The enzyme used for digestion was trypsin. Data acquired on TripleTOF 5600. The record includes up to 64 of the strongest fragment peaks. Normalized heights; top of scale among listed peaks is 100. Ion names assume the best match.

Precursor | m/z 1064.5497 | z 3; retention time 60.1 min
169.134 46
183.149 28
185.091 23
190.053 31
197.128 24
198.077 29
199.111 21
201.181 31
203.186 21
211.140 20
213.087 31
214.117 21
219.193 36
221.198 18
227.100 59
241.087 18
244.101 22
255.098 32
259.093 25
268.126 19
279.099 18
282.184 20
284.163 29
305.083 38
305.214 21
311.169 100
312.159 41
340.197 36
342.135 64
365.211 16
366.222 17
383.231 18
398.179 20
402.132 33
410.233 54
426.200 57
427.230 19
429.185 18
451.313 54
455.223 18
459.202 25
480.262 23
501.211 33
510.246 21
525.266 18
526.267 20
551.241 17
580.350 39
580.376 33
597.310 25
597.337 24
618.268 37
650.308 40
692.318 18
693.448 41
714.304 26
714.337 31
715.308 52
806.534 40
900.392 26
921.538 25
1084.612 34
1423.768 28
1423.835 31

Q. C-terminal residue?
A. Residue: lysine (K).

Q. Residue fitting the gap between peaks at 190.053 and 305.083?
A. The gap comes to 115.030. The residue that fits is aspartate (D), residue mass 115.027.

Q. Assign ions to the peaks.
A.
451.313 y1
580.350 y2
693.448 y3
806.534 y4
921.538 y5
1084.612 y6
190.053 b1
305.083 b2
402.132 b3
501.211 b4
714.304 b6
900.392 b7
282.184 PLA internal
311.169 PVN internal
383.231 TPLA internal
426.200 DPVN internal
459.202 WGNT internal
305.214 whole tag

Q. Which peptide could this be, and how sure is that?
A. [+42.0106]-M[+15.9949]DPVNVWGNTPLATVDPEIYDLIEK[+304.2054]
P(correct): 99%